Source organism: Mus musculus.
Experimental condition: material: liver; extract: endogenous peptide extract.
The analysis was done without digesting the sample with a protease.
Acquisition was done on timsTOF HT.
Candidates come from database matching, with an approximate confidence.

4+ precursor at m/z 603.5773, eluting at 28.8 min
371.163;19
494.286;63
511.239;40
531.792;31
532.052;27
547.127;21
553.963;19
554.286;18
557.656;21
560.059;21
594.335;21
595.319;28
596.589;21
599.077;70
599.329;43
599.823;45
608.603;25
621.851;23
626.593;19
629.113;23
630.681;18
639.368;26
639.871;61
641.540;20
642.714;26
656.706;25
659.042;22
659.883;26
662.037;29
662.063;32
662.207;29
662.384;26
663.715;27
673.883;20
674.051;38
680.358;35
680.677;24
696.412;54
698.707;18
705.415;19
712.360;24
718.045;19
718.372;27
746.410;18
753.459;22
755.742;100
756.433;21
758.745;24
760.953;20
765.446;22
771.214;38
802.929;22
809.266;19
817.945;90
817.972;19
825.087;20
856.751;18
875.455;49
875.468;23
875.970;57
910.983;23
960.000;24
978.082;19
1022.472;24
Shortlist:
  HRLSPADDELYQRTRISLLQ (secure)
Mods: none; Formula: C104H171N33O33; Error: +3.5 ppm; Intensity explained: 32%; Precursor neutral mass: 2410.280 Da
Peak labels:
- 639.368: y10^2+
- 817.945: y13^2+
- 875.455: y14^2+
- 910.983: y15^2+
- 758.745: y19^3+
- 494.286: b4
- 662.384: b6
- 511.239: b9^2+
- 680.358: b17^3+
- 718.045: b18^3+
- 755.742: b19^3+
- 599.077: p-H2O^4+
- 599.329: p-NH3^4+